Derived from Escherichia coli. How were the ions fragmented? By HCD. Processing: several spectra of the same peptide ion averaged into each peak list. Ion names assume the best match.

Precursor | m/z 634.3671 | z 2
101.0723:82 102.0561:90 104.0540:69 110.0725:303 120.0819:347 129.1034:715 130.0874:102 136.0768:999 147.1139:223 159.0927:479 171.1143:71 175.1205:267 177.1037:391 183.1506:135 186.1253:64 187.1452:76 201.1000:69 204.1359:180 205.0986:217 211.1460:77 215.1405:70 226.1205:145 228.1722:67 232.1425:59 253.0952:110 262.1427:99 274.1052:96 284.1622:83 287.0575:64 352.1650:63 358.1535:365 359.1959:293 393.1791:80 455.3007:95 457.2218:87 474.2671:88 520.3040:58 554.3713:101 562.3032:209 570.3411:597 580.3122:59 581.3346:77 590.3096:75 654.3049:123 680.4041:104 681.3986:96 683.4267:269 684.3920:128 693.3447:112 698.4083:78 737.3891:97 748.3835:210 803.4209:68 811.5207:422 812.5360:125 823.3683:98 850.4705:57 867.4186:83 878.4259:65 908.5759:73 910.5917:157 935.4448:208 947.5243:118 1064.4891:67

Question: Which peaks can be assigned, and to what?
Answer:
- 175.1205: y1 +R
- 232.1425: y2 +G
- 570.3411: y5 +PQI
- 683.4267: y6 +I
- 811.5207: y7 +K
- 910.5917: y8 +V
- 358.1535: b3 +GNW
- 457.2218: b4 +V
- 698.4083: b6 +KI
- 101.0723: Q immonium
- 159.0927: W immonium
- 812.5360: y7 isotope

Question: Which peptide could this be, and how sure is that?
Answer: GNWVKIPQIGR
Estimated confidence: 0.99

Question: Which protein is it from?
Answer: UDP-3-O-(3-hydroxymyristoyl)glucosamine N-acyltransferase (lpxD, P21645), residues 190 to 200.

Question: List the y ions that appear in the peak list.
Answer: y1, y2, y5, y6, y7 and y8.

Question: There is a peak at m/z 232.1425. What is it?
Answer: m/z 232.1425 = y2; the last 2 residues (GR), charge 1+.

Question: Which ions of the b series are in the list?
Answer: b3, b4 and b6.